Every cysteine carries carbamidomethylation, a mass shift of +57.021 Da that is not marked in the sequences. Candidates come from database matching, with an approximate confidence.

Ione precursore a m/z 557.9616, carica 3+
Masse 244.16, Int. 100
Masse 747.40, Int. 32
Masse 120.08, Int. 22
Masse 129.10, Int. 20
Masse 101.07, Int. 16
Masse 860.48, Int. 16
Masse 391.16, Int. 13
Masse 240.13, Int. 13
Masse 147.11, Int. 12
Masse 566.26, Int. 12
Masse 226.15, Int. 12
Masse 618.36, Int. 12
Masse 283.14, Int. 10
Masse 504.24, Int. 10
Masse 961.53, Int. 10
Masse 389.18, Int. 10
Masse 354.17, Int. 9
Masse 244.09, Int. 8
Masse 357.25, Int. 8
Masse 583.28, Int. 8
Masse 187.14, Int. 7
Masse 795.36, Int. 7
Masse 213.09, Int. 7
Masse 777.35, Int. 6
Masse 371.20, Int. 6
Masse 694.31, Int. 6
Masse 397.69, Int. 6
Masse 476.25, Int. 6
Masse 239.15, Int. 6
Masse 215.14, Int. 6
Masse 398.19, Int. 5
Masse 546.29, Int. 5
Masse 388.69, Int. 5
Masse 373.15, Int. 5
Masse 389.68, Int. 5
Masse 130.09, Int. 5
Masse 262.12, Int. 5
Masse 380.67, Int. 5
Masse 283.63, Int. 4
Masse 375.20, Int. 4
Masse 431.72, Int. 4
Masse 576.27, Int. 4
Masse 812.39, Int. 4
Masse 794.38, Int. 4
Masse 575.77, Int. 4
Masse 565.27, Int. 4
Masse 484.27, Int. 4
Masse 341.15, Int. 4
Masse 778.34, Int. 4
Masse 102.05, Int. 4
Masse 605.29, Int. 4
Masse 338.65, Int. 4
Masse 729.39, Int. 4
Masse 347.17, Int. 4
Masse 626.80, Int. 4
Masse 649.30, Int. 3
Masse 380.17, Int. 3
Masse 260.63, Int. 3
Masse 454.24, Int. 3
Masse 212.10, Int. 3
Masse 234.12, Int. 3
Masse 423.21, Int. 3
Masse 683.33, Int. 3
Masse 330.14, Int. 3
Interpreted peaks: y1 +K = 147.11, y2 +P = 244.16, y3 +I = 357.25, y5 +NF = 618.36, y6 +E = 747.40, y7 +L = 860.48, y8 +T = 961.53, b3 +QKN = 371.20, b5 +PD = 583.28, b7 +QT = 812.39, y1-18 = 129.10, y1-17 = 130.09, y2-18 = 226.15, y6-18 = 729.39, b2-18 = 239.15, b2-17 = 240.13, b2-18^2+ = 120.08, b3-17 = 354.17, b5-18 = 565.27, b5-17 = 566.26, b5-18^2+ = 283.14, b5-17^2+ = 283.63, b6-17 = 694.31, b6-18^2+ = 347.17, b7-18 = 794.38, b7-17 = 795.36, b7-18^2+ = 397.69, b7-17^2+ = 398.19, b8-18^2+ = 454.24, b10-18^2+ = 575.77, b10-17^2+ = 576.27, a1 = 101.07, int(TL-28) = 187.14, int(NP) = 212.10, int(PD) = 213.09, int(TL) = 215.14, int(NF-28) = 234.12, int(DQ) = 244.09, int(NF) = 262.12, int(PDQ) = 341.15, int(ENF-18) = 373.15, int(NFI) = 375.20, int(ENF) = 391.16, int(LENF) = 504.24, immonium E = 102.05
Assignment: QKNPDQTLENFIPK
Conf.: 99%
Molecular formula: C74H118N20O24 | Theoretical neutral mass: 1670.8628 Da | Matched intensity: 85% | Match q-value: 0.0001 | Order not fixed by the main ion series: Q1-N3, P4-D5, N10-F11

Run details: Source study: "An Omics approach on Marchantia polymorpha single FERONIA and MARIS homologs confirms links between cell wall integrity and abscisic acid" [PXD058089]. Organism of origin: Marchantia polymorpha. Experimental condition: run type: fraction series; material: thallus with rhizoids; pooled conditions: Tak-1, Tak-2, Mpfer-1, Mpmri-1; extract: strong cation exchange fractionation; fraction: SCX fraction 7. The proteins were cleaved with trypsin. Acquisition: HCD on Q Exactive Plus.